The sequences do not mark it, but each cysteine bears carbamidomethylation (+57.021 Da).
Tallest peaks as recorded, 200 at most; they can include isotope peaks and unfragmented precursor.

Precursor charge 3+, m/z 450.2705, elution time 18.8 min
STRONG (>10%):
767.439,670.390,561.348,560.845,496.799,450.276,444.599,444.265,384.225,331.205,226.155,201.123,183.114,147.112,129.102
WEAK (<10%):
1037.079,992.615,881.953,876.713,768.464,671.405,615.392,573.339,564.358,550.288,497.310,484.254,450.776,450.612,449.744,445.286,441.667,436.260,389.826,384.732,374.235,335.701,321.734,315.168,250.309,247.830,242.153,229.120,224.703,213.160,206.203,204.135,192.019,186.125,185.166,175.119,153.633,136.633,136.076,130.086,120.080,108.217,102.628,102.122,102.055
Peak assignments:
  147.112 y1
  204.135 y2
  445.286 y4
  573.339 y5
  670.390 y6
  335.701 y6++
  767.439 y7
  384.225 y7++
  496.799 y9++
  560.845 y10++
  374.235 y10+++
  229.120 b2
  129.102 y1-H2O
  130.086 y1-NH3
  186.125 y2-H2O
  315.168 y3-NH3
  436.260 b4-H2O
  564.358 b5-H2O
  331.205 b6-H2O++
  102.055 a1
  201.123 a2
  444.265 p-H2O+++
  226.155 KP internal
  242.153 QL internal
  444.599 p-H2O+++ 13C
  561.348 y10++ 13C
Proposed peptide: EVKPKPPQLQGK
ID confidence: near certain, 99%
Chemical formula: C61H105N17O17 | Calculated mass: 1347.7874 Da | Precursor mass error: +1.7 ppm | Observed mass: 1347.790 Da | Residues the ladder does not order: E1-V2, P4-K5, L9-Q10

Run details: organism=Homo sapiens. Proteolytic enzyme: trypsin. Tandem mass spectra were obtained by HCD.